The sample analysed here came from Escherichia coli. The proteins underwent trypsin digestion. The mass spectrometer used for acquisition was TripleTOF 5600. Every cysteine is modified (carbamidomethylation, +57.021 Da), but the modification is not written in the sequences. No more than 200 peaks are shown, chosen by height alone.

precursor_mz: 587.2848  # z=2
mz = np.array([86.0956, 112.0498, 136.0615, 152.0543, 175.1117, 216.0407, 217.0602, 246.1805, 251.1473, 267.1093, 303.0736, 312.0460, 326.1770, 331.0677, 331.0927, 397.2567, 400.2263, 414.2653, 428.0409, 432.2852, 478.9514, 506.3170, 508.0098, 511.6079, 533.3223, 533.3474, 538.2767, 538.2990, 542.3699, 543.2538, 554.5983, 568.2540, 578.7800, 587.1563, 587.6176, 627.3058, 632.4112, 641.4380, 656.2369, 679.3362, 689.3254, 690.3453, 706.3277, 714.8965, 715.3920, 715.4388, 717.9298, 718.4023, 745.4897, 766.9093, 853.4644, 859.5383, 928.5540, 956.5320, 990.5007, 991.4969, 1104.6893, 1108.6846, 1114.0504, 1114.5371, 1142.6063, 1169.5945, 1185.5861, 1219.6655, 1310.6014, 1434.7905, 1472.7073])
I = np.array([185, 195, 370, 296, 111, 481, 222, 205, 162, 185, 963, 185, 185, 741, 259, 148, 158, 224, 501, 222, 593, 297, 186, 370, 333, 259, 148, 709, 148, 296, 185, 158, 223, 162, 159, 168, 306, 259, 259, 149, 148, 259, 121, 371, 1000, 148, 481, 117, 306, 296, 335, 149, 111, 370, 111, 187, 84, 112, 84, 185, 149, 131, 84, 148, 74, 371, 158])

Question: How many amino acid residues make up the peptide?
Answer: Its length is 10 residues.

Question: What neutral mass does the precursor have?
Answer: Multiplying (m/z − 1.00728) by 2 gives a neutral mass of 1172.555 Da.

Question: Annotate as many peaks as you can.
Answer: 86.0956 immonium L/I, 217.0602 b2-H3PO4, 246.1805 y2, 414.2653 y4-H2O, 432.2852 y4, 533.3223 y5, 538.2990 p-H3PO4++, 543.2538 b5-H3PO4, 578.7800 p-NH3++, 632.4112 y6, 745.4897 y7, 859.5383 y8, 928.5540 y9-H3PO4

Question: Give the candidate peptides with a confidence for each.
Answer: M(+15.99)S(+79.97)NLVTSVVK (confident, 99%)

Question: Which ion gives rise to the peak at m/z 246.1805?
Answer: For m/z 246.1805, the assignment is y2: the last 2 residues (VK), charge 1+.

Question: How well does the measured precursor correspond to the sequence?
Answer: A theoretical m/z of 587.2829 puts the error at +3.3 ppm.

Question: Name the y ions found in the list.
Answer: y2, y4, y5, y6, y7 and y8.